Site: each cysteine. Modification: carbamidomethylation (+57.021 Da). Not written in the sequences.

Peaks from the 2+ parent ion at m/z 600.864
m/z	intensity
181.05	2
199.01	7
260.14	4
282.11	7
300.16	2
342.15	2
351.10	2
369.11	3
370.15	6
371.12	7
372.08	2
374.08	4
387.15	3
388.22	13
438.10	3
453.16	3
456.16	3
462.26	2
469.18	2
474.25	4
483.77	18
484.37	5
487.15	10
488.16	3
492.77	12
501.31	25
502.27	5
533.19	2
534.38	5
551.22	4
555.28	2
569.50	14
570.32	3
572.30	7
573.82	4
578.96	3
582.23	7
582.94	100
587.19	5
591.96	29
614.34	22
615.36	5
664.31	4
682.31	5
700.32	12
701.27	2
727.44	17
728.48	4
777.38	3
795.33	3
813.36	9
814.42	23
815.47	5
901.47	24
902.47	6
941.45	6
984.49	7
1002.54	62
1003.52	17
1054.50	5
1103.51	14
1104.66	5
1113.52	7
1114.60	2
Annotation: y2 = 260.14, y3 = 388.22, y4 = 501.31, y5 = 614.34, y6 = 727.44, y7 = 814.42, y8 = 901.47, y9 = 1002.54, y10 = 1103.51, b2 = 199.01, b3 = 300.16, b4 = 387.15, b5 = 474.25, b6 = 587.19, b7 = 700.32, b8 = 813.36, b9 = 941.45, b10 = 1054.50, y3-NH3 = 371.12, y9-H2O = 984.49, y9-H2O^2 = 492.77, b2-H2O = 181.05, b3-H2O = 282.11, b4-H2O = 369.11, b5-H2O = 456.16, b7-H2O = 682.31, b8-H2O = 795.33, parent-H2O^2 = 591.96, y3-NH3 M+1 = 372.08, y4 M+1 = 502.27, y5 M+1 = 615.36, b7 M+1 = 701.27, y6 M+1 = 728.48, y7 M+1 = 815.47, y8 M+1 = 902.47, y9 M+1 = 1003.52, y10 M+1 = 1104.66
Best match: PTTSSLLIQLK (near certain)
Modifications: none
Formula: C54H97N13O17
Theoretical neutral mass: 1199.7125 Da
Cleavages seen: 10 of 10
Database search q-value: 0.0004
Order taken from the database: none

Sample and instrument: Sample conditions: run type: standard; material: synthetic tryptic peptide pool. Data were collected with CID fragmentation on Orbitrap Fusion ETD. MS2 resolution: low (0.5 m/z tolerance). Origin: chemical peptide synthesis.